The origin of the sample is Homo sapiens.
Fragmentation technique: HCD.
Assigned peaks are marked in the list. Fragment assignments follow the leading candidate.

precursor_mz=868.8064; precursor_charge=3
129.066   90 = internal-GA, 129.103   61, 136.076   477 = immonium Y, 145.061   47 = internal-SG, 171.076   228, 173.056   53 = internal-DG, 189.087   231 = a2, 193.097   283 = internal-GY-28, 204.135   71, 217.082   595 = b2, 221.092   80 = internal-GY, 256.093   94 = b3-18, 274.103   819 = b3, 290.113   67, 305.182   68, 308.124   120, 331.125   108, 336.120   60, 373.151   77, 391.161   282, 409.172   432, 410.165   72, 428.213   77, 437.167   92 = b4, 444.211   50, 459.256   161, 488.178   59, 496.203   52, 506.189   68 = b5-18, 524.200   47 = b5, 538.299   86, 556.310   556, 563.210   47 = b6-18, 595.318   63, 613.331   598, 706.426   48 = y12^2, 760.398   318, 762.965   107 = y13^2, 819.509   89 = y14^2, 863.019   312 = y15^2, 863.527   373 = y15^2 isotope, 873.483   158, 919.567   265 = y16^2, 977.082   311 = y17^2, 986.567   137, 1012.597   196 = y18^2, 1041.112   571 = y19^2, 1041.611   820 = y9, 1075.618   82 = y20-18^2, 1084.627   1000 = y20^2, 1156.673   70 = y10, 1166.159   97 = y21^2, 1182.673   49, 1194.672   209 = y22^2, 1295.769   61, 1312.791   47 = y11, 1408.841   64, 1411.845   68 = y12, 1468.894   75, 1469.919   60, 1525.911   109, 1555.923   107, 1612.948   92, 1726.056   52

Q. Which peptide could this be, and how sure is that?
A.
#1 TDGYSGADISIIVRDALMQPVRKV (very likely)

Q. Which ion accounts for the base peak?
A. m/z 1084.627: y20^2, the last 20 residues (SGADISIIVRDALMQPVRKV), charge 2+.

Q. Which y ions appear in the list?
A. y9, y10, y11, y12, y13, y14, y15, y16, y17, y18, y19, y20, y21 and y22.